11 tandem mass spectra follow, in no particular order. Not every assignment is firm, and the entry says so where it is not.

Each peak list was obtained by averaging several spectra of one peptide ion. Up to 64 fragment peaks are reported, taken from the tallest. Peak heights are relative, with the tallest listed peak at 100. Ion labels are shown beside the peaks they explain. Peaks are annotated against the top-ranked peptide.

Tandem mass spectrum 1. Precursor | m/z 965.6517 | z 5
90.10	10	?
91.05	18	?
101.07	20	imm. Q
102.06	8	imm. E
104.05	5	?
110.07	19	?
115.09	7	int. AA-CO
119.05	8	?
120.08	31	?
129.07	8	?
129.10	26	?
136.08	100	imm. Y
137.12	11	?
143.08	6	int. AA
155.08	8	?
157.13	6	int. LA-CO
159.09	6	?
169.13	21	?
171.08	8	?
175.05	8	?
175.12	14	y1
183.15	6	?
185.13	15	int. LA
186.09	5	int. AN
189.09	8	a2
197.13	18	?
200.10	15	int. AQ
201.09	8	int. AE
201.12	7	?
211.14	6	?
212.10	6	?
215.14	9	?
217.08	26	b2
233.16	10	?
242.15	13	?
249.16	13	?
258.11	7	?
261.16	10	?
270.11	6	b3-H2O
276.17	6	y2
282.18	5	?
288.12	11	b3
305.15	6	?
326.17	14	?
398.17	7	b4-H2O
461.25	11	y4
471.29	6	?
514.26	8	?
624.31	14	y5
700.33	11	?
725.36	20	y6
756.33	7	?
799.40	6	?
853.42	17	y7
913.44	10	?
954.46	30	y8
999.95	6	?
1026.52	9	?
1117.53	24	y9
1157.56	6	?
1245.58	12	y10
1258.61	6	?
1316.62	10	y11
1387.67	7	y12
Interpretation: TDAQN(+0.98)TAAYIGN(+0.98)GDRAETYTGGLKYDANNIYLAAQYTQTYNATR
Match probability: 30%
Also possible: TDAQNTAAYIGN(+0.98)GDRAETYTGGLKYDANN(+0.98)IYLAAQYTQTYNATR 20%; TDAQNTAAYIGN(+0.98)GDRAETYTGGLKYDAN(+0.98)NIYLAAQYTQTYNATR 20%; TDAQN(+0.98)TAAYIGNGDRAETYTGGLKYDANN(+0.98)IYLAAQYTQTYNATR 5%; another sequence or form 25%

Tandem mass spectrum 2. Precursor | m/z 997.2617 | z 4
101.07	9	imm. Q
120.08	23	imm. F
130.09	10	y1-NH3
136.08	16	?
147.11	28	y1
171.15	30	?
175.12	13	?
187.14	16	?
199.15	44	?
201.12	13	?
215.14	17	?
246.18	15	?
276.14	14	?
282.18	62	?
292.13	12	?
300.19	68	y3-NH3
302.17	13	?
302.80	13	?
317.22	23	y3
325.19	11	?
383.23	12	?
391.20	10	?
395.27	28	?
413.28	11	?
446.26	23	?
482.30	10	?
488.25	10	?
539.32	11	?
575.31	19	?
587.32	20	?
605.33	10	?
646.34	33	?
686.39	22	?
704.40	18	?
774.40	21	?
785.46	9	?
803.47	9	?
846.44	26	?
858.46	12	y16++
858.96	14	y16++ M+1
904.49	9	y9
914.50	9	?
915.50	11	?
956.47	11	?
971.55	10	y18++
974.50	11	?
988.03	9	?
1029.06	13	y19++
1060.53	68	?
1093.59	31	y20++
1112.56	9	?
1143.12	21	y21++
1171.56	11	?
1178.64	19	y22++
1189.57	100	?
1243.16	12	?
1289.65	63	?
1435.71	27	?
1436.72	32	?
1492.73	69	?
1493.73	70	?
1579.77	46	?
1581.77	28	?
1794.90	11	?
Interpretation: TALEN(+0.98)QPN(+0.98)LMIFQQAVEDLIVENDRVVGAVTQMGLK
Match probability: 85%
Also possible: another sequence or form 15%
Theoretical neutral mass: 3985.0177 Da | Protein's organism: Escherichia coli | Order not fixed by the main ion series: T1-Q14, V21-V27, G28-M33, G34-L35

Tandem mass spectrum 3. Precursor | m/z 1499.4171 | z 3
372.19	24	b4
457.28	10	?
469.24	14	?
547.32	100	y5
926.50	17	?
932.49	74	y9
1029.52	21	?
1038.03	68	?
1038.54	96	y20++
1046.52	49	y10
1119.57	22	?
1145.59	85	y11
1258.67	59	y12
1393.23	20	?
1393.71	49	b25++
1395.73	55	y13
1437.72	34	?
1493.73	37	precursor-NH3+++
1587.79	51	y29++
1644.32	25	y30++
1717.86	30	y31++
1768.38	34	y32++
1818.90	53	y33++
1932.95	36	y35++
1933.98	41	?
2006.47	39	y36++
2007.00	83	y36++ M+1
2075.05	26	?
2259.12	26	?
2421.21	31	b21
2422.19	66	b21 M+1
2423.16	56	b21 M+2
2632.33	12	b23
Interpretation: SVANLFDLTTFISSVDRDYLYPNPGSN(+0.98)IHIVNNGVDTSALR
Match probability: 65%
Also possible: SVANLFDLTTFISSVDRDYLYPN(+0.98)PGSNIHIVNNGVDTSALR 25%

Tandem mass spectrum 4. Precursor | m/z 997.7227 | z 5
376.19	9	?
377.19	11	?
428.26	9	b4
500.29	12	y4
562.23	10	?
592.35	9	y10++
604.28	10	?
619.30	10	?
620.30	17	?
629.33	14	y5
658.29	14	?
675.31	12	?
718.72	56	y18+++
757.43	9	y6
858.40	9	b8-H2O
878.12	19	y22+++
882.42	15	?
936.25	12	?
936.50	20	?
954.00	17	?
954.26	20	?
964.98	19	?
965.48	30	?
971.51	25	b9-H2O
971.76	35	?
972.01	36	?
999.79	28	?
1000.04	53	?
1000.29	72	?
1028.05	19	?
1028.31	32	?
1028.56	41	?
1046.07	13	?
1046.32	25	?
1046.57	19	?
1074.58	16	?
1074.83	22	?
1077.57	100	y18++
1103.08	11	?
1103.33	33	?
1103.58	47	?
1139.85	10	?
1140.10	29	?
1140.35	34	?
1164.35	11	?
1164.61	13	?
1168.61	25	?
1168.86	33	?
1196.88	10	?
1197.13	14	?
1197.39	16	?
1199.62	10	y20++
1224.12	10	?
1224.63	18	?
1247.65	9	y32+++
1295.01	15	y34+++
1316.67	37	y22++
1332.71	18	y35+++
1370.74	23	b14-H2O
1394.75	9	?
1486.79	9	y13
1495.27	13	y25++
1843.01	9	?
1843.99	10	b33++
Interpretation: TVINFDN(+0.98)AIIAAGSRPIQLPFIPHEDPRIWDSTDALELKEVPER
Match probability: 80%
Also possible: TVIN(+0.98)FDNAIIAAGSRPIQLPFIPHEDPRIWDSTDALELKEVPER 10%
Protein's organism: Escherichia coli

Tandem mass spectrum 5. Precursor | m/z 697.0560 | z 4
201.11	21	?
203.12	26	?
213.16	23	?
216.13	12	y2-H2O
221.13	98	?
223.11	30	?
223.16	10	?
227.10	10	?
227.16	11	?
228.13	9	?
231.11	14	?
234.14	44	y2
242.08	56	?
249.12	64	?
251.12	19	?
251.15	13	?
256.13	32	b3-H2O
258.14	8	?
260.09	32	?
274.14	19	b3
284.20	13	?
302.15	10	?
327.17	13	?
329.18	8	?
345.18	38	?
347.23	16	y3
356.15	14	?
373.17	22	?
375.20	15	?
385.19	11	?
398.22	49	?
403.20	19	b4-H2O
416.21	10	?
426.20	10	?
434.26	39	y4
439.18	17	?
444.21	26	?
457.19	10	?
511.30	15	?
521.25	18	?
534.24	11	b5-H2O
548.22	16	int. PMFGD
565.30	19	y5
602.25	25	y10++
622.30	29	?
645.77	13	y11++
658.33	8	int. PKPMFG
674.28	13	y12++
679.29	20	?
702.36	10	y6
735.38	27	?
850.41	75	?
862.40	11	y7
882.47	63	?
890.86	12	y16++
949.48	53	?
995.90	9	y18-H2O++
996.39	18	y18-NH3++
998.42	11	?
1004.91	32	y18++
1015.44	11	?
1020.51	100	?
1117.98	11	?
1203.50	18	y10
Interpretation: TATFMPKPMFGDNGSGM(+15.99)HC(+57.02)HMSLSK
Match probability: 95%
Theoretical neutral mass: 2784.1951 Da | Protein's organism: Escherichia coli | Order not fixed by the main ion series: T1-T3, F4-K7, P8-M9, F10-N13, G16-H18, S24-K25

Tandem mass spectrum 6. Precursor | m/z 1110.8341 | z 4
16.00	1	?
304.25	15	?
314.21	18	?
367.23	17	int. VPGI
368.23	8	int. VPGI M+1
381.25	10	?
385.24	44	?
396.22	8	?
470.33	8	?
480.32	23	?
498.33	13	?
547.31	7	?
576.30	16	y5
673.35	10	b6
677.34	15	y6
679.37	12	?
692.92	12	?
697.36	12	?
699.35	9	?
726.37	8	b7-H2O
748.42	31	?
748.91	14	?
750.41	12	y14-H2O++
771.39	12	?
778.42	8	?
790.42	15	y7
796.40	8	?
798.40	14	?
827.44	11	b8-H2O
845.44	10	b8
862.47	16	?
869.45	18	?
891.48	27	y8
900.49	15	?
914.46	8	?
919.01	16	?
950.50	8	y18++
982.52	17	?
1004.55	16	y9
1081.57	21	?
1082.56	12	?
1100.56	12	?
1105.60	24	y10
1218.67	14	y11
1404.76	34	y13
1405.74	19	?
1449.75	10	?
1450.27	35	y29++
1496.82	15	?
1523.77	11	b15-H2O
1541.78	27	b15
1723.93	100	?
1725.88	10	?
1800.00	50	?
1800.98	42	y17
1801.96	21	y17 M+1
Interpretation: TQTTQLATGGQQLNVPGISGPVAAYSVPAN(+0.98)IGELTLTLTSEVNK
Match probability: 85%
Also possible: TQTTQLATGGQQLN(+0.98)VPGISGPVAAYSVPANIGELTLTLTSEVNK 5%
Theoretical neutral mass: 4439.3072 Da | Protein's organism: Escherichia coli | Order not fixed by the main ion series: T1-L6, A7-T8, G9-V15, P16-S26, P28-I31, G32-E33, S40-K44

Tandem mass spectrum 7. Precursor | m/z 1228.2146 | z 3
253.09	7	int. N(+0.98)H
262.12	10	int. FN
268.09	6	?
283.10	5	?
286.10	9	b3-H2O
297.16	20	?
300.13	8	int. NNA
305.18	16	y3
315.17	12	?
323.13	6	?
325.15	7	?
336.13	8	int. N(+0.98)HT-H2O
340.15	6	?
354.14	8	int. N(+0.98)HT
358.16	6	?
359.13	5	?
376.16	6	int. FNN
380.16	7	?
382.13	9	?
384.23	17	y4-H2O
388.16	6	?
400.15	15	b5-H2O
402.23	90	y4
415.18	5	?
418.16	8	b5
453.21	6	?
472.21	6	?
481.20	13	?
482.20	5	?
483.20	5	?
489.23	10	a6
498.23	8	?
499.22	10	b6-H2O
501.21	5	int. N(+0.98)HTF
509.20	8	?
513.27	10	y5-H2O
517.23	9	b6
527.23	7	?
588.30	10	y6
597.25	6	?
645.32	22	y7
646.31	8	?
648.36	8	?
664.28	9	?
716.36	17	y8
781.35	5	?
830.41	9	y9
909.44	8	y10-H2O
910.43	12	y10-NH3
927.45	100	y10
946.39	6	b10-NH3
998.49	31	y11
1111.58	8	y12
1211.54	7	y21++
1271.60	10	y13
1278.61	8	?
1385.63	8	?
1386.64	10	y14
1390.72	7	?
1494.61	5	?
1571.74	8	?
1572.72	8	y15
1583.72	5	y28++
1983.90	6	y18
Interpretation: SSEGGVFNNAAQVWN(+0.98)HTFYWN(+0.98)C(+57.02)LAPNAGGEPTGK
Match probability: 70%
Also possible: SSEGGVFNN(+0.98)AAQVWNHTFYWN(+0.98)C(+57.02)LAPNAGGEPTGK 10%; SSEGGVFN(+0.98)NAAQVWNHTFYWN(+0.98)C(+57.02)LAPNAGGEPTGK 10%
Protein's organism: Escherichia coli

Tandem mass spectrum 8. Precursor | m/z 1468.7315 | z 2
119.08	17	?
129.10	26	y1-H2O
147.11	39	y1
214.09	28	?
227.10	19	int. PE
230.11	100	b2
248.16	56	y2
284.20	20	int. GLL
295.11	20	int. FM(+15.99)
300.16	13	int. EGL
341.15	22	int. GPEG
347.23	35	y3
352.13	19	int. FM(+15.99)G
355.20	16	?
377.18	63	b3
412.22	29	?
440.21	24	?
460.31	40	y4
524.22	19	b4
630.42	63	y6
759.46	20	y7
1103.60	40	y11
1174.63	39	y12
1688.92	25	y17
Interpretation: TQFM(+15.99)GPEGVAN(+0.98)VSLSNIAGESAEGLLVTK
Match probability: 85%
Also possible: TQFM(+15.99)GPEGVANVSLSN(+0.98)IAGESAEGLLVTK 5%
Theoretical neutral mass: 2935.4485 Da | Protein's organism: Escherichia coli | Order not fixed by the main ion series: T1-Q2, G5-V12, S13-I17, G19-A22, G24-L25

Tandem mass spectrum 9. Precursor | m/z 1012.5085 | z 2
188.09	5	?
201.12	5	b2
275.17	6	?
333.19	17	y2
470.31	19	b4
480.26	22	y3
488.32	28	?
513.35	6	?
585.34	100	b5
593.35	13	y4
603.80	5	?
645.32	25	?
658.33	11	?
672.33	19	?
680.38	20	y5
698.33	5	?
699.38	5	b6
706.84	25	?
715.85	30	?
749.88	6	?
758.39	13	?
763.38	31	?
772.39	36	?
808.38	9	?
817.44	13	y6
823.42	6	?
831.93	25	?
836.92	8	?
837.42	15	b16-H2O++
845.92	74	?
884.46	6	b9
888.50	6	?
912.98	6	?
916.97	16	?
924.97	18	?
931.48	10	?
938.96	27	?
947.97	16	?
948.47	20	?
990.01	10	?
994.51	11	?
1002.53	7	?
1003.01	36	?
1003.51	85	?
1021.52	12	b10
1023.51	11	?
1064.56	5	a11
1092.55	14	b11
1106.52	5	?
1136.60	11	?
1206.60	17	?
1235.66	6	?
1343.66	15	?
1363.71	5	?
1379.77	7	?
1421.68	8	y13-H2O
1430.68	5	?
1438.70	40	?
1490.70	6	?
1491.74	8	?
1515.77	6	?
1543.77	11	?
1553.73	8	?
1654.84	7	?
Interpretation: TVLRN(+0.98)NAGGHAN(+0.98)HSLFWK
Match probability: 90%
Also possible: TVLRNN(+0.98)AGGHAN(+0.98)HSLFWK 10%
Theoretical neutral mass: 2023.0024 Da | Protein's organism: Escherichia coli | Order not fixed by the main ion series: T1-V2, L3-R4, A7-G9, W17-K18

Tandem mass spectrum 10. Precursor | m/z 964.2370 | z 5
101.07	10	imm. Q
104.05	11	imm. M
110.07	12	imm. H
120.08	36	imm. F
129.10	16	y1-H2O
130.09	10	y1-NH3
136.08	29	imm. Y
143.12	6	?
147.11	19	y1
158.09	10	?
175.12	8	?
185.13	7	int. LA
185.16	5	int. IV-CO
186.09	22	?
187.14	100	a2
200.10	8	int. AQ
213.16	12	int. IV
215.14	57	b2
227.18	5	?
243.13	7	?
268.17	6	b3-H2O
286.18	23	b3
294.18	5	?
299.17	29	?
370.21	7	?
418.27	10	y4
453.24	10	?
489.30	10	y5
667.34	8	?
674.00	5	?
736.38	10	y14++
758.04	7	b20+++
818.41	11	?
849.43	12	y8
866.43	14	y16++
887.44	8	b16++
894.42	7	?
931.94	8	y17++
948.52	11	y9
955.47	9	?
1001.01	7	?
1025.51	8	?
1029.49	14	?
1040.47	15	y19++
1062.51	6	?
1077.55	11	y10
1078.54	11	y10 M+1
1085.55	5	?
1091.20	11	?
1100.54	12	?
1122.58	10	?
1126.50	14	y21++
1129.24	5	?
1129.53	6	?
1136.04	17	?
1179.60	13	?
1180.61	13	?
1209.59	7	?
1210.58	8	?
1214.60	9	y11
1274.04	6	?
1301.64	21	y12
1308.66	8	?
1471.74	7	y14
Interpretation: TLAAQFN(+0.98)RPGHDIVDHYTYAFM(+15.99)GDGC(+57.02)MMEGISHEVC(+57.02)SLAGTLK
Match probability: 90%
Theoretical neutral mass: 4816.1488 Da | Protein's organism: Escherichia coli | Order not fixed by the main ion series: T1-L2, A4-H16, Y17-A20, F21-M22, G23-D24, G25-C26, M28-E29, G30-I31, C36-L38, G40-L42

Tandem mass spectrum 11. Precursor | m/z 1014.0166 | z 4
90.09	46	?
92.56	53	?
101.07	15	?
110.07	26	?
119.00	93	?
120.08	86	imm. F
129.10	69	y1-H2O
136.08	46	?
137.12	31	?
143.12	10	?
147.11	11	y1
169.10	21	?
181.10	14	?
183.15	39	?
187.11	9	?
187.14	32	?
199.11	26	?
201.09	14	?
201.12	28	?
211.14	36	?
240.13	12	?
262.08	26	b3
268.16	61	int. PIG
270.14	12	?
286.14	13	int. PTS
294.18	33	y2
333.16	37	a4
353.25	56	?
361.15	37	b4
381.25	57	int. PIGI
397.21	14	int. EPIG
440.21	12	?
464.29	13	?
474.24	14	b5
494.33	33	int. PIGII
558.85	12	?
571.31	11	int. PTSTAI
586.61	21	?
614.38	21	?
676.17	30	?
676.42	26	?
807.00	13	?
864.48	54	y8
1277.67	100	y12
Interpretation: TCGVLSEDDTFGTITIAEPIGIIC(+57.02)GIVPTTNPTSTAIFK
Match probability: 60%
Also possible: another sequence or form 40%

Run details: organism=Escherichia coli. MS/MS fragmentation: HCD.